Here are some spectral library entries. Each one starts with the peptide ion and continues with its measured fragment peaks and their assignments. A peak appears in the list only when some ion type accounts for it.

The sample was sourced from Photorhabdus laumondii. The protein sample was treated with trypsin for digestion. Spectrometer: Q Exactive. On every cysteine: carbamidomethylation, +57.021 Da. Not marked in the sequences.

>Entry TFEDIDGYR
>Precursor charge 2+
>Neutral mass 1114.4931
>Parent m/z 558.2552
 m/z (Th) intensity Annotation
-----------------------------
   84.045         5 imm. E-H2O
   86.097        12  imm. L/I
  102.055         3    imm. E
  120.081        19    imm. F
  136.076         3    imm. Y
  175.119         8       y1+
  221.129       100       a2+
  249.124        24       b2+
  277.118         4 internal FE
  392.146         2 internal FED
  395.204        24       y3+
  493.198         4       b4+
  510.231        12       y4+
  623.315        15       y5+
  738.343        25       y6+
  849.375         7   y7-H2O+
  867.385        48       y7+
 1014.449         3       y8+
Confidence: 0.99

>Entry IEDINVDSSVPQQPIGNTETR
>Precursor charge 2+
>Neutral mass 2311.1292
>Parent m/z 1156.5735
 m/z (Th) intensity Annotation
-----------------------------
  175.119         2       y1+
  214.119         2 internal NV
  243.133         2       b2+
  276.167         3       y2+
  327.203         2 internal INV
  343.162         3 internal DIN
  354.177         3 internal PQQ
  358.161        12       b3+
  442.229         4 internal DINV
  443.251         4       a4+
  471.245         3       b4+
  472.200         3 internal EDIN
  506.257         3       y4+
  568.261         3   b5-NH3+
  585.287         5       b5+
  667.331         3   b6-NH3+
  677.321         9       y6+
  684.357         8       b6+
  799.384         4       b7+
  886.414         2       b8+
  887.458        30       y8+
  955.438         4   b9-H2O+
  973.445         2       b9+
 1015.518         5       y9+
 1054.505         6  b10-H2O+
 1072.516         3      b10+
 1223.605         4  y11-NH3+
 1240.630       100      y11+
 1339.698         6      y12+
 1426.726         6      y13+
 1513.762         7      y14+
 1628.792        15      y15+
 1727.860         4      y16+
 1841.902         4      y17+
Confidence: 0.99

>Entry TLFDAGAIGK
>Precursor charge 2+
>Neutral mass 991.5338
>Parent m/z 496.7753
 m/z (Th) intensity Annotation
-----------------------------
   74.061         5       a1+
   84.081         1 imm. K-NH3
   86.097        12  imm. L/I
  120.081        24    imm. F
  129.102         4   y1-H2O+
  147.113         2       y1+
  186.124         1   y2-H2O+
  187.144       100       a2+
  204.135         9       y2+
  215.139        23       b2+
  235.108         2 internal FD-CO
  263.103         3 internal FD
  313.188         1 internal AGAI
  315.130         6 internal DAGA
  317.219         8       y3+
  388.256         1       y4+
  389.708         1      y8++
  445.277         4       y5+
  516.315        12       y6+
  530.260         1   b5-H2O+
  631.342        12       y7+
  778.410        33       y8+
  891.499         1       y9+
Confidence: 0.99